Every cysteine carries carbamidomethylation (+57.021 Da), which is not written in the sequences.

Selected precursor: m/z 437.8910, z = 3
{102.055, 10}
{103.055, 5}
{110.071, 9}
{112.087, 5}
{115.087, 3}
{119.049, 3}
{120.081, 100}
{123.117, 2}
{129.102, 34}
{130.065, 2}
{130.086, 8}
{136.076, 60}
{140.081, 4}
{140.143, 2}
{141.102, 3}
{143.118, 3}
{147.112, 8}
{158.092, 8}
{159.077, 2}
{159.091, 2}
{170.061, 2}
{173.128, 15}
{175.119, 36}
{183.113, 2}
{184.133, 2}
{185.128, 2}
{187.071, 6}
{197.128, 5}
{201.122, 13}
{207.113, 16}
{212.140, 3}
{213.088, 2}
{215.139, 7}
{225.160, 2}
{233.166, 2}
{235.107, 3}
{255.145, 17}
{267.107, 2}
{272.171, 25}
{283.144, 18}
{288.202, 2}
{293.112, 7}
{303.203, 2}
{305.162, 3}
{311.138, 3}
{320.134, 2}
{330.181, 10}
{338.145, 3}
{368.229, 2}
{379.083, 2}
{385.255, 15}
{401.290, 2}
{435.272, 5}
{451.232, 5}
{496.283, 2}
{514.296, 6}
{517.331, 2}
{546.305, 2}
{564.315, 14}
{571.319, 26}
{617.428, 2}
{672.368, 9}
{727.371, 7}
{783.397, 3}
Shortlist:
1. LSFYETGEIPR, near certain, 99%
Modifications: none
Chemical formula: C60H90N14O19
Monoisotopic mass: 1310.6507 Da
Cleavages seen: 7 of 10
From protein: Nucleolar protein 56 (NOP56, O00567)
Residues: 405-415
Precursor neutral mass: 1310.651 Da
Stretches of unproven order: L1-S2, F3-E5
Labelled peaks:
102.055	immonium E
112.087	immonium R-NH3
120.081	immonium F
136.076	immonium Y
158.092	y1-NH3
159.077	internal TG
173.128	a2
175.119	y1
183.113	b2-H2O
187.071	internal GE
201.122	b2
207.113	internal SF-CO
235.107	internal SF
255.145	y2-NH3
272.171	y2
283.144	internal FY-CO
293.112	internal YE
311.138	internal FY
330.181	b3-H2O
368.229	y3-NH3
385.255	y3
496.283	y4-H2O
514.296	y4
571.319	y5
672.368	y6
783.397	y7-H2O

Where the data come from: Source species: Homo sapiens. Sample details: material: fibroblast cells; treatment: interleukin 1-beta; extract: nuclear protein fraction; method: data-dependent LC-MS/MS, Q Exactive, label-free. The digesting enzyme was trypsin. Fragmentation mode: HCD.